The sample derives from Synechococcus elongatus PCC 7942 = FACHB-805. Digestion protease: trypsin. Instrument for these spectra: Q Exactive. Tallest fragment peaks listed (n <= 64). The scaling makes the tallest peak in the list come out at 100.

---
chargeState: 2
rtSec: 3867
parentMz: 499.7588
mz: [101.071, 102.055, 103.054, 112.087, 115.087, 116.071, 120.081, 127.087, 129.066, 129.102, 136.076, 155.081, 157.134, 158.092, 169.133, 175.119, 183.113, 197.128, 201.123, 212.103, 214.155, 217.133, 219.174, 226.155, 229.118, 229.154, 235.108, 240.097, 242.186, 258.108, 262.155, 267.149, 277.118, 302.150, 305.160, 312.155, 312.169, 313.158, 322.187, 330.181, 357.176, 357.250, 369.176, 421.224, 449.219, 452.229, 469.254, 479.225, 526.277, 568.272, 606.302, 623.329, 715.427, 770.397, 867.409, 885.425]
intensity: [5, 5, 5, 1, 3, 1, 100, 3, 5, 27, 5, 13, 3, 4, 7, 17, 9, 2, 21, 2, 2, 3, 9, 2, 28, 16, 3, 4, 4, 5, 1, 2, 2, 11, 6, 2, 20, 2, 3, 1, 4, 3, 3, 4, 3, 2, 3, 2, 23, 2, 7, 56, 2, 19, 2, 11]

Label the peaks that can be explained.
175.119 = y1 +R, 322.187 = y2 +F, 469.254 = y3 +F, 526.277 = y4 +G, 623.329 = y5 +P, 312.169 = y5++, 770.397 = y6 +F, 885.425 = y7 +D, 229.118 = b2 +ID, 158.092 = y1-NH3, 305.160 = y2-NH3, 452.229 = y3-NH3, 606.302 = y5-NH3, 867.409 = y7-H2O, 201.123 = a2, 127.087 = internal PG-CO, 155.081 = internal PG, 302.150 = internal FPG, 449.219 = internal FPGF, 112.087 = R-NH3 immonium, 120.081 = F immonium

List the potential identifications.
{"IDFPGFFR": "confident"}

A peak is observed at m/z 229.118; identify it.
The ion b2 gives the peak at m/z 229.118; it corresponds to the first 2 residues (ID), charge 1+.

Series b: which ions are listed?
b2.